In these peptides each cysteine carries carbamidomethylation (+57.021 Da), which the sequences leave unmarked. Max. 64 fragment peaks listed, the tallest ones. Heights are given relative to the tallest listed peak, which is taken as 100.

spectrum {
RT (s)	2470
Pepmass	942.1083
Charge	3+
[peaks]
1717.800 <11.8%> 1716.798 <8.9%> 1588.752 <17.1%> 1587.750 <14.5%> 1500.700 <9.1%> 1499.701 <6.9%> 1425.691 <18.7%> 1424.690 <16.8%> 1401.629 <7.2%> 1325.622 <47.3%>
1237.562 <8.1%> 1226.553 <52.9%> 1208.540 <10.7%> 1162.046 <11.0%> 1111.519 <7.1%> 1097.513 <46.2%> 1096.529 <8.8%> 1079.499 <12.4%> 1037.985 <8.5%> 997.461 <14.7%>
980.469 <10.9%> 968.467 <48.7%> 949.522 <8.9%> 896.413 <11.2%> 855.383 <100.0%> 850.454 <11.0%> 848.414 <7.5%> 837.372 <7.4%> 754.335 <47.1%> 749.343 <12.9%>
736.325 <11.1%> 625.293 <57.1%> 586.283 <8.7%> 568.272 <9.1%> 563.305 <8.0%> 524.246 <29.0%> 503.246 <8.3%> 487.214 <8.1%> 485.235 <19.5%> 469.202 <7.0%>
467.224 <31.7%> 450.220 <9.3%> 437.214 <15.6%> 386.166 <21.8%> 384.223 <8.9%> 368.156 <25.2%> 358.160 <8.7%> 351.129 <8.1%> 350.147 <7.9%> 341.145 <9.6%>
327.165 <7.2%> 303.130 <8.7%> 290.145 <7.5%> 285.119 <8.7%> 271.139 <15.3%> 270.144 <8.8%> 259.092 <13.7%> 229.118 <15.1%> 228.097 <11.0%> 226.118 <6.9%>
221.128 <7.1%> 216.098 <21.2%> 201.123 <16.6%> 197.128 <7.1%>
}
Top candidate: SAGSTVTFNN(+0.98)KEYVVEELTETSFDR (40%) / SAGSTVTFN(+0.98)NKEYVVEELTETSFDR (10%)
Same sequence; the site is what is uncertain.
Observed mass: 2823.303 Da
Peak labels (first sequence): y7 at 855.383 | y5 at 625.293 | y10 at 1226.553 | y8 at 968.467 | y11 at 1325.622 | y6 at 754.335 | y9 at 1097.513 | y4 at 524.246 | b5-H2O at 386.166 | b3 at 216.098 | b6-H2O at 485.235 | y12+i at 1425.691 | y13+i at 1588.752 | y12 at 1424.690 | int(TV) at 201.123 | y3 at 437.214 | int(VE) at 229.118 | y13 at 1587.750 | int(EE) at 259.092 | y9-H2O at 1079.499 | y14+i at 1717.800 | y6-H2O at 736.325 | y16(2+) at 980.469 | y10-H2O at 1208.540 | b14+i at 1500.700 | y14 at 1716.798 | b4 at 303.130 | b7-H2O at 586.283 | b4-H2O at 285.119 | int(VEE) at 358.160 | b6 at 503.246 | b12 at 1237.562 | int(NN(+0.98)KE) at 487.214 | y2 at 290.145 | y7-H2O at 837.372 | b14 at 1499.701

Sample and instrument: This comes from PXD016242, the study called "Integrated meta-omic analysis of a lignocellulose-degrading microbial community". Experimental condition: organism: SEM1b microbial consortium (Ruminiclostridium thermocellum, Coprothermobacter proteolyticus, Methanothermobacter thermautotrophicus and others); material: cells from culture; medium: spruce cellulose medium; time: 13 h. Proteins were digested with trypsin. Fragmentation by HCD; spectra measured on Q Exactive.